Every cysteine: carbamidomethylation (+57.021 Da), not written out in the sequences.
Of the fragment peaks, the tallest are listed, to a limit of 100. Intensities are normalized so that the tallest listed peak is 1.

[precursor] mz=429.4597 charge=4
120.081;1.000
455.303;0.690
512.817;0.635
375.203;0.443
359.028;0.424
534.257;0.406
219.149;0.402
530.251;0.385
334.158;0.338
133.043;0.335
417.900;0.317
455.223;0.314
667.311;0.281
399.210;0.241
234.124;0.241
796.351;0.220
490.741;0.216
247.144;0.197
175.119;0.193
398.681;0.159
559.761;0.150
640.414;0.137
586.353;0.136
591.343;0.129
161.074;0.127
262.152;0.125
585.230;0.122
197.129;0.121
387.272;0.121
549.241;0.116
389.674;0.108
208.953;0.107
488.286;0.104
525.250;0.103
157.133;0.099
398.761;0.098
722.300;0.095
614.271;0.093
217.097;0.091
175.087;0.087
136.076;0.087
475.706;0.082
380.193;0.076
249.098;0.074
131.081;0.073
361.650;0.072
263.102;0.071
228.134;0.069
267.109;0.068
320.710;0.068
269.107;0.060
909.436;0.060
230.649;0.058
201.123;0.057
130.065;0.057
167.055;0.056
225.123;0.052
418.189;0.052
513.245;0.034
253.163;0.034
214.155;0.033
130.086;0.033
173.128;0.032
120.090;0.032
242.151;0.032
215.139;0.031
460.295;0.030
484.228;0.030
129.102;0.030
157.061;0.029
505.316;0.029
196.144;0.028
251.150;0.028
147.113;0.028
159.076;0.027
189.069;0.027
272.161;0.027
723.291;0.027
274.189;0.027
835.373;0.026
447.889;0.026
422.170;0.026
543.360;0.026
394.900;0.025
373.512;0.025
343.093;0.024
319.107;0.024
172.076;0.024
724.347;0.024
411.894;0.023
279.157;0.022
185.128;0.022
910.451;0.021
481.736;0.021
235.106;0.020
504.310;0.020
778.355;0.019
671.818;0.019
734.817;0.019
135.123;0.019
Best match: FVQLCSALEHMHSR [secure]
Chemical formula: C73H115N23O21S2
Calculated mass: 1713.8079 Da
Matched intensity: 54%
Neutral mass: 1713.810 Da
Order not shown by the fragments: F1-V2
Peak annotations: 120.081 (Imm-F); 131.081 (SA-CO internal); 133.043 (Imm-C(cam)); 157.133 (AL-CO internal); 159.076 (SA internal); 175.119 (y1); 185.128 (AL internal); 214.155 (QL-CO internal); 219.149 (a2); 228.134 (VQ internal); 242.151 (QL internal); 247.144 (b2); 249.098 (EH-H2O internal); 262.152 (y2); 267.109 (EH internal); 269.107 (HM internal); 272.161 (SAL internal); 319.107 (CSA internal); 334.158 (y5^2); 375.203 (b3); 380.193 (LEH internal); 389.674 (y6-H2O^2); 398.681 (y6^2); 399.210 (y3); 455.223 (y7^2); 460.295 (a4); 481.736 (y8-H2O^2); 488.286 (b4); 490.741 (y8^2); 525.250 (y9-H2O^2); 530.251 (y4); 534.257 (y9^2); 614.271 (y10^2); 667.311 (y5); 796.351 (y6); 909.436 (y7)

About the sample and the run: In terms of species, the sample is from Homo sapiens. Conditions of this sample: run type: fraction series; material: primary fibroblasts, quiescent; genotype: mixed 1:1: Atg5 knockout and wild type with vector; method: SILAC 13C6 Arg/Lys heavy (wild type) vs light (Atg5-/-), high-pH fractionation, Q Exactive; silac mix: heavy wild type plus vector, light Atg5-/-; fraction: fraction 7. Acquired with HCD fragmentation.